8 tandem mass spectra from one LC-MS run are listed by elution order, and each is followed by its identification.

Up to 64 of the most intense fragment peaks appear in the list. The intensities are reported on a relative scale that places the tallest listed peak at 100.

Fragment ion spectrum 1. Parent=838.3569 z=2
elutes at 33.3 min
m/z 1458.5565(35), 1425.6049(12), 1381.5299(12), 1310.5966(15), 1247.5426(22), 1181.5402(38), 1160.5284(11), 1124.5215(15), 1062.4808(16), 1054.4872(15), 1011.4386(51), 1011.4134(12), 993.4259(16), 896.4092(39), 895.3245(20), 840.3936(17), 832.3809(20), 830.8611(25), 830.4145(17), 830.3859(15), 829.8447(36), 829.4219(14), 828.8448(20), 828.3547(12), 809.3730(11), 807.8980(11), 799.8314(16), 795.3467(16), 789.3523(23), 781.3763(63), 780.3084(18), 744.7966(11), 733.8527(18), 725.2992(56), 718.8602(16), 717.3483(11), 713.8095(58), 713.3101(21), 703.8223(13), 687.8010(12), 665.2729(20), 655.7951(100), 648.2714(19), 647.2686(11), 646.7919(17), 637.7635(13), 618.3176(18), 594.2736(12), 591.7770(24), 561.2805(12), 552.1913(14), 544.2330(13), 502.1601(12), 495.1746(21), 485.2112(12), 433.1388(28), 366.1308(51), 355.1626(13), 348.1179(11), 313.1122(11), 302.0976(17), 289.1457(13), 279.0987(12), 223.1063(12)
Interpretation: SYDEGLDDYREDAK (prob. 99%)
Molecular formula: C70H102N18O30 | Mass error: -1.0 ppm | Protein's organism: Homo sapiens
Assigned peaks: 223.1063 -> a2 | 279.0987 -> int. YD | 302.0976 -> int. DEG | 348.1179 -> b3-18 | 366.1308 -> b3 | 495.1746 -> b4 | 552.1913 -> b5 | 618.3176 -> y5 | 646.7919 -> y11-18^2+ | 647.2686 -> b6-18 | 655.7951 -> y11^2+ | 665.2729 -> b6 | 713.3101 -> y12^2+ | 780.3084 -> b7 | 781.3763 -> y6 | 829.8447 -> precursor-17^2+ | 895.3245 -> b8 | 896.4092 -> y7 | 993.4259 -> y8-18 | 1011.4386 -> y8 | 1124.5215 -> y9 | 1181.5402 -> y10 | 1310.5966 -> y11 | 1425.6049 -> y12 | 1458.5565 -> b12

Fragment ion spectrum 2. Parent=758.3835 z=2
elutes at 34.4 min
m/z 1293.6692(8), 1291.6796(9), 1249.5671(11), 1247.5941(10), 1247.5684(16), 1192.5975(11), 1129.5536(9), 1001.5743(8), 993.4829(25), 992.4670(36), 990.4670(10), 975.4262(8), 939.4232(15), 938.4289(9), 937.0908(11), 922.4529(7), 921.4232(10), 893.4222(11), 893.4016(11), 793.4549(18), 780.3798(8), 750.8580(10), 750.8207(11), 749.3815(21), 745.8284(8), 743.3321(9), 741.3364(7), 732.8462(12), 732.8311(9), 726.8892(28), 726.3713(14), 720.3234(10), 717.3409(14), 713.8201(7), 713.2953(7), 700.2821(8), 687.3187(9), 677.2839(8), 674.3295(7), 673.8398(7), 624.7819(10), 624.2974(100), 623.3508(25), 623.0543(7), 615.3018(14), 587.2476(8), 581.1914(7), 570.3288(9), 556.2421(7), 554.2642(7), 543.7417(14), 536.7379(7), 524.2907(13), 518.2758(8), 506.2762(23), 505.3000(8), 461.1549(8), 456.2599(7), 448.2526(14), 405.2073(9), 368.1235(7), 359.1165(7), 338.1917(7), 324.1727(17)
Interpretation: HSVSIVETNLGM(ox)GR (prob. 90%)
Molecular formula: C62H106N20O22S | Mass error: +0.9 ppm | Protein's organism: Homo sapiens
Assigned peaks: 324.1727 -> b3 | 506.2762 -> b5-18 | 524.2907 -> b5 | 623.3508 -> b6 | 749.3815 -> precursor-18^2+ | 893.4222 -> y8 | 992.4670 -> y9 | 1192.5975 -> y11 | 1291.6796 -> y12

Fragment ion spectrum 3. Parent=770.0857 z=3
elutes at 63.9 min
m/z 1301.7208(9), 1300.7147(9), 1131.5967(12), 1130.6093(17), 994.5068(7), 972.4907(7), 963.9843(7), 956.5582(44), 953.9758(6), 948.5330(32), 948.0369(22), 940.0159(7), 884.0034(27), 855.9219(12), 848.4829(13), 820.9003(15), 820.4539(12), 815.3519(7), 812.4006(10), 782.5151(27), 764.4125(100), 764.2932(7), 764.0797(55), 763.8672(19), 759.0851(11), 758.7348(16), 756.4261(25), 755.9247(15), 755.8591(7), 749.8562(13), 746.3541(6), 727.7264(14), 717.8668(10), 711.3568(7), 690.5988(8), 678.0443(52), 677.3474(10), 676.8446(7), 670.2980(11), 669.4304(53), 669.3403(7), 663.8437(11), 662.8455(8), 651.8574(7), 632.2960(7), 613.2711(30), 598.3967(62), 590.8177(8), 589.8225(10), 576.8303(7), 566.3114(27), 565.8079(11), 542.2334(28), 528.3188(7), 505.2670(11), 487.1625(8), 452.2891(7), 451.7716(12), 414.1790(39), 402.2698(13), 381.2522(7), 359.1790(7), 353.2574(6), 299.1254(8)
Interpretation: EFHQAGKPIGLC(pam)C(pam)IAPVLAAK (prob. 99%)
Molecular formula: C104H170N28O27S2 | Mass error: +5.2 ppm | Protein's organism: Homo sapiens
Assigned peaks: 381.2522 -> int. PIGL | 402.2698 -> y4 | 414.1790 -> b3 | 452.2891 -> int. PVLAA | 542.2334 -> b4 | 565.8079 -> y10^2+ | 589.8225 -> b11^2+ | 598.3967 -> y6 | 613.2711 -> b5 | 669.4304 -> y7 | 670.2980 -> b6 | 676.8446 -> b12^2+ | 677.3474 -> b12^2+ iso1 | 678.0443 -> y19^3+ | 755.9247 -> y14^2+ | 756.4261 -> y14^2+ iso1 | 763.8672 -> b13^2+ | 764.0797 -> precursor-18^3+ | 764.4125 -> precursor-17^3+ | 782.5151 -> y8 | 848.4829 -> y16^2+ | 855.9219 -> b15^2+ | 884.0034 -> y17^2+ | 948.0369 -> y18^2+ | 948.5330 -> y18^2+ iso1 | 953.9758 -> b17^2+ | 956.5582 -> y9 | 1130.6093 -> y10 | 1300.7147 -> y12 | 1301.7208 -> y12 iso1

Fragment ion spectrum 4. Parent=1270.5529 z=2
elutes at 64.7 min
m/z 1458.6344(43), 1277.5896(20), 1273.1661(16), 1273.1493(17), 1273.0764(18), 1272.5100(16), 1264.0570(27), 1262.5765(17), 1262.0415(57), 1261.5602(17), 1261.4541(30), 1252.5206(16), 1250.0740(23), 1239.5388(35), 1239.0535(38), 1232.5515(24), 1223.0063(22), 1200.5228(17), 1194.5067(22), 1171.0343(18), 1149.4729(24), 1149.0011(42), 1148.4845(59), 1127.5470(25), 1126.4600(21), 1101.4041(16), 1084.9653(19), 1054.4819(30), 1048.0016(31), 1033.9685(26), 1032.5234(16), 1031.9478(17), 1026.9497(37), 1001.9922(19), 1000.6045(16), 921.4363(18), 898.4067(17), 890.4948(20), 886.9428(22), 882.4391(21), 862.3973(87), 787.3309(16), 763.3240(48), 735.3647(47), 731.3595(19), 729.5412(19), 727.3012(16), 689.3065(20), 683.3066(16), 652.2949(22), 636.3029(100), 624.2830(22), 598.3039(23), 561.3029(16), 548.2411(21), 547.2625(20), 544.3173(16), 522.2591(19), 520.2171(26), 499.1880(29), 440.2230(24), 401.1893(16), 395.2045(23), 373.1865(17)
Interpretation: IMQSSSEVGYDAM(ox)AGDFVNM(ox)VEK (prob. 99%)
Molecular formula: C106H166N26O40S3 | Mass error: -0.2 ppm | Protein's organism: Homo sapiens
Assigned peaks: 373.1865 -> b3 | 522.2591 -> y4 | 547.2625 -> b5 | 636.3029 -> y5 | 735.3647 -> y6 | 763.3240 -> b7 | 862.3973 -> b8 | 882.4391 -> y7 | 1031.9478 -> y19-18^2+ | 1054.4819 -> y9 | 1148.4845 -> y21^2+ | 1261.5602 -> precursor-18^2+ | 1262.0415 -> precursor-17^2+ | 1458.6344 -> y13

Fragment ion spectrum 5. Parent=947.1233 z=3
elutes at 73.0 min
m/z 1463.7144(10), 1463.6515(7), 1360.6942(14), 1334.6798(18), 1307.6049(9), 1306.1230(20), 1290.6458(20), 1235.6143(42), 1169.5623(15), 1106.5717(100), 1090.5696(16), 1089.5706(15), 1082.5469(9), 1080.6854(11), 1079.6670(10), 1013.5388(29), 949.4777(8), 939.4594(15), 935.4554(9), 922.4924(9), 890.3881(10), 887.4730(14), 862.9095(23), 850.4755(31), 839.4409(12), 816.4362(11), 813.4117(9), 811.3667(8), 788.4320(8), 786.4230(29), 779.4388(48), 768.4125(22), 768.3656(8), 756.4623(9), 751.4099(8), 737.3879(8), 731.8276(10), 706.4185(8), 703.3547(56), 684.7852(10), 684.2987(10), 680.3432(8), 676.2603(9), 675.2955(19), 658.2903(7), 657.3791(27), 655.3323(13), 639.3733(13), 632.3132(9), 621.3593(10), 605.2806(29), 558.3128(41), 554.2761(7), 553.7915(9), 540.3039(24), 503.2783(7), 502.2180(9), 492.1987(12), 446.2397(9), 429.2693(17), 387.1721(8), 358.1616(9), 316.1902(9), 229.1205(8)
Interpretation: VEGDTC(pam)SLNEFTITGSTYAPIGEVHK (prob. 90%)
Molecular formula: C123H191N31O44S | Mass error: +3.5 ppm | Protein's organism: Homo sapiens
Assigned peaks: 229.1205 -> b2 | 502.2180 -> b5 | 676.2603 -> b6 | 680.3432 -> y13^2+ | 779.4388 -> y7 | 850.4755 -> y8 | 1013.5388 -> y9 | 1082.5469 -> y20^2+ | 1169.5623 -> y21^2+ | 1306.1230 -> y24^2+ | 1463.6515 -> b13-17
Likely co-fragmented peptide: AVC(pam)M(ox)LSNTTAIAEAWAR, charge 2, m/z 947.96; its peaks: 605.2806 -> b5 | 632.3132 -> y5 | 703.3547 -> y6 | 816.4362 -> y7 | 887.4730 -> y8 | 1089.5706 -> y10 | 1290.6458 -> y12

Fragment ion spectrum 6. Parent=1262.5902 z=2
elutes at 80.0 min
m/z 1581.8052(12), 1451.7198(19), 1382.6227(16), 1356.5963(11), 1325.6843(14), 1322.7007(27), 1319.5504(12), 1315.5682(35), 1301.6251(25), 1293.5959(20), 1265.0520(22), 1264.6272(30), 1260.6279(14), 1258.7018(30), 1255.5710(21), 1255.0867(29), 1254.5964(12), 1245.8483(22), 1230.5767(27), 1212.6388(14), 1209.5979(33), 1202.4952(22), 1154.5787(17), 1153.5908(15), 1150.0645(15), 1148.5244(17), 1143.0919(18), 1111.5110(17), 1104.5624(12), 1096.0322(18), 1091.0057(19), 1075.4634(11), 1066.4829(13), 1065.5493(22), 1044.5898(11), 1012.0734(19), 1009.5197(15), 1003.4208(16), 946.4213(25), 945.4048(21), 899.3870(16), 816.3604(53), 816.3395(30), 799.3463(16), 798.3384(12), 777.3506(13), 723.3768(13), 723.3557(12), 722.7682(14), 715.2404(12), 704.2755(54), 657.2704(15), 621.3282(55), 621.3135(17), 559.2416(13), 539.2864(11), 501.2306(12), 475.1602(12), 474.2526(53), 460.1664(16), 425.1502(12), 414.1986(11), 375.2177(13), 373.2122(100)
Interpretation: DLC(pam)DGQLEGAEIGSTEITFTPEK (prob. 90%)
Molecular formula: C107H170N26O42S | Mass error: -1.1 ppm | Protein's organism: Homo sapiens
Assigned peaks: 373.2122 -> y3 | 414.1986 -> int. DGQL | 474.2526 -> y4 | 475.1602 -> int. C(pam)DGQ | 621.3282 -> y5 | 798.3384 -> b7-18 | 816.3604 -> b7 | 945.4048 -> b8 | 1065.5493 -> y9 | 1148.5244 -> y21^2+ | 1202.4952 -> b11 | 1209.5979 -> y11 | 1315.5682 -> b12 | 1322.7007 -> y12 | 1451.7198 -> y13

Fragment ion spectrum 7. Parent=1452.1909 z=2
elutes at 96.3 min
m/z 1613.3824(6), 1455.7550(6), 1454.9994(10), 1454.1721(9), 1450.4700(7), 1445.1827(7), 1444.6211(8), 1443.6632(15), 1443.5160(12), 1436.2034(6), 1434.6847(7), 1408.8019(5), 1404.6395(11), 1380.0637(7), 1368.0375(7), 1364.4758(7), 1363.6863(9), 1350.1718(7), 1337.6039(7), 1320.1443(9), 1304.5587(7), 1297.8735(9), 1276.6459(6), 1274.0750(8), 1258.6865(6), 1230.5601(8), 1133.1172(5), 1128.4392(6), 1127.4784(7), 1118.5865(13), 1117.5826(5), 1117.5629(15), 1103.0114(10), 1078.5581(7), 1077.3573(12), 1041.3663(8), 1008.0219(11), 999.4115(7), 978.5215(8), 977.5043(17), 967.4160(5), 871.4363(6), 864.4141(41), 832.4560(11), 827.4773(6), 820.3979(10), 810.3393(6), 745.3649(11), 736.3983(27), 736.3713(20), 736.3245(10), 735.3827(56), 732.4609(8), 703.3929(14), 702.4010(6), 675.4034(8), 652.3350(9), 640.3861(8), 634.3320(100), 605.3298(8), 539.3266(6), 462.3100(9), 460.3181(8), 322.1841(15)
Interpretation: VFLETLEDGISASSDFNTLETPSQFR (prob. 90%)
Molecular formula: C128H195N31O46 | Mass error: -6.9 ppm | Protein's organism: Homo sapiens
Assigned peaks: 322.1841 -> y2 | 634.3320 -> y5 | 703.3929 -> b6 | 735.3827 -> y6 | 832.4560 -> b7 | 864.4141 -> y7 | 977.5043 -> y8 | 1078.5581 -> y9 | 1117.5826 -> b10 | 1320.1443 -> y24-18^2+ | 1443.6632 -> precursor-17^2+

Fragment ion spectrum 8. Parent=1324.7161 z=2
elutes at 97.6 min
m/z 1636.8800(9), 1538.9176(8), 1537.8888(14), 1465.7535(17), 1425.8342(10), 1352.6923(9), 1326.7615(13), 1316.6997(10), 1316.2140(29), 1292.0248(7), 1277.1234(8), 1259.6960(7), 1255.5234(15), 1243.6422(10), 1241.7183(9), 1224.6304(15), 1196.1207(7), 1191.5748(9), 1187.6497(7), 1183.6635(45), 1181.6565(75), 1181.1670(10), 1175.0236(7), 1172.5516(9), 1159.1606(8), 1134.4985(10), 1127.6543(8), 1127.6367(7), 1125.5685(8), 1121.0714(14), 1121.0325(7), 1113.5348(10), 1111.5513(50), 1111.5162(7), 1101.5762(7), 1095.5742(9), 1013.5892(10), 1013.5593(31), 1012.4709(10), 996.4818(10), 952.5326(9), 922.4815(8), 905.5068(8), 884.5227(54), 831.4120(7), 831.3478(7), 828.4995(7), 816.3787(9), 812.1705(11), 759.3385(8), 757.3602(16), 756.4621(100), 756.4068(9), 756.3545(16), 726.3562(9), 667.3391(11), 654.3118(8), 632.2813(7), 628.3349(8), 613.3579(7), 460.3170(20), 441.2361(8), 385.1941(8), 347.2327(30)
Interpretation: C(pam)LPLEEGQAVLQLGIEGAPQALSIK (prob. 99%)
Molecular formula: C117H198N30O37S | Mass error: -3.0 ppm | Protein's organism: Homo sapiens
Assigned peaks: 347.2327 -> y3 | 385.1941 -> b3 | 460.3170 -> y4 | 654.3118 -> int. PLEEGQ | 756.3545 -> b6 | 756.4621 -> y7 | 884.5227 -> y9 | 1012.4709 -> b9 | 1013.5593 -> y10 | 1111.5513 -> b10 | 1181.1670 -> y23^2+ | 1183.6635 -> y12 | 1224.6304 -> b11 | 1316.2140 -> precursor-17^2+ | 1352.6923 -> b12 | 1465.7535 -> b13 | 1537.8888 -> y15

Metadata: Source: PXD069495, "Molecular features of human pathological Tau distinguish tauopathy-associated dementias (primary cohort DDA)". Organism: Homo sapiens. Conditions of this sample: material: cerebral cortex; clinical group: chronic traumatic encephalopathy; extract: sarkosyl-insoluble fraction. Protease: trypsin. The mass spectrometer used for acquisition was timsTOF Pro.